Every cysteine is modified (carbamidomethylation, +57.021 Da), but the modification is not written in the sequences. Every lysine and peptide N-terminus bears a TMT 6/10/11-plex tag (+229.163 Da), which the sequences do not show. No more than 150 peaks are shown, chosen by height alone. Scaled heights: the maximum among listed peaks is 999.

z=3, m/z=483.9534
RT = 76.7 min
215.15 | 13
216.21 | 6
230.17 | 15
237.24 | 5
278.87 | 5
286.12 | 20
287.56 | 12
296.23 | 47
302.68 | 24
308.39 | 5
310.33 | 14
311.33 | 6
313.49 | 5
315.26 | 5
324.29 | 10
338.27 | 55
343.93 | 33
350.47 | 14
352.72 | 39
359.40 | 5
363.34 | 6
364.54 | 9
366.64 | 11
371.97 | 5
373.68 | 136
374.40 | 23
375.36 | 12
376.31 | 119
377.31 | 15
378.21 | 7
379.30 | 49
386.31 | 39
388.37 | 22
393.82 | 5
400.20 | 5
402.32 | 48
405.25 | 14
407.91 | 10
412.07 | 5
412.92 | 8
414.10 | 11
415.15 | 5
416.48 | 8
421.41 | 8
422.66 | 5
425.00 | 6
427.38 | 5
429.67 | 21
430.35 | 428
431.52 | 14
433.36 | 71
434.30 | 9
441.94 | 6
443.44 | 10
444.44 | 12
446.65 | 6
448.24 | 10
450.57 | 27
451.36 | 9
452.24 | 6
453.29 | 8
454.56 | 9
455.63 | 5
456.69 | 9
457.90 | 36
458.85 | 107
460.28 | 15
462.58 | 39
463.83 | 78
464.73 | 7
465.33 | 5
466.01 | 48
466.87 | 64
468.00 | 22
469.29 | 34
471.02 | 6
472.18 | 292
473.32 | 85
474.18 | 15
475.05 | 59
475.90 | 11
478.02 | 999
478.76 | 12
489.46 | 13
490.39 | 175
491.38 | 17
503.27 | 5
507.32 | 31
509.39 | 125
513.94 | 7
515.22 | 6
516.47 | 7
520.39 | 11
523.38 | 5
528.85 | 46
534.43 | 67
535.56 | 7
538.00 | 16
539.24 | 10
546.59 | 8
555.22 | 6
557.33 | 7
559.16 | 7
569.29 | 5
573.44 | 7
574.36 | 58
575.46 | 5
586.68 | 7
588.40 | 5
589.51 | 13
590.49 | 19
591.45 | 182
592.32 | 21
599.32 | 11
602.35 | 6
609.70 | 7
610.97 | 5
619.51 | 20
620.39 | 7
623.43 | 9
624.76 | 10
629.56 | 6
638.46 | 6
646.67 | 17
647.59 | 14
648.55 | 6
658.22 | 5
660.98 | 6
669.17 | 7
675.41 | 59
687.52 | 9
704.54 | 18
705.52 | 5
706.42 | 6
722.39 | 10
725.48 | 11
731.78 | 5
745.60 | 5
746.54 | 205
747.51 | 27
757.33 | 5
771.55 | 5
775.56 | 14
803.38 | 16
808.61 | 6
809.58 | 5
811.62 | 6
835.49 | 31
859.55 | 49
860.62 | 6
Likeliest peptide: YNPAALTNK
Certainty: very high, 99%
Modified residues: only the fixed ones
Elemental formula: C60[13C]8H110N14[15N]2O18
Explained intensity: 53%
Bonds covered: 6 of 8
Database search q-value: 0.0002
From protein: Intraflagellar transport protein 88 homolog (IFT88, Q13099)
Observed mass: 1448.838 Da
Stretches of unproven order: Y1-N2, P3-A4
Labelled peaks: 376.31 [y1] | 490.39 [y2] | 591.45 [y3] | 296.23 [y3 2+] | 352.72 [y4 2+] | 388.37 [y5 2+] | 507.32 [b2] | 675.41 [b4] | 338.27 [b4 2+] | 746.54 [b5] | 373.68 [b5 2+] | 859.55 [b6] | 430.35 [b6 2+] | 574.36 [y3-NH3] | 478.02 [parent-H2O 3+] | 377.31 [y1 iso1] | 491.38 [y2 iso1] | 575.46 [y3-NH3 iso1] | 592.32 [y3 iso1] | 747.51 [b5 iso1] | 860.62 [b6 iso1]

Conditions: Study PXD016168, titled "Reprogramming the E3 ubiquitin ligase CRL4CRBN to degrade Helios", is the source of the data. The biological material was derived from Homo sapiens. Recorded for this sample: run type: fraction series; strain: Jurkat; material: cells; health: T-cell acute lymphoblastic leukemia cell line; time: 4 hours; tmt channels: vehicle (DMSO) x3, ALV1 1 µM, ALV2 1 µM; fraction: 20. Protease used: trypsin. Instrument: Orbitrap Fusion Lumos, CID. Expect fragment mass errors of up to 0.5 m/z.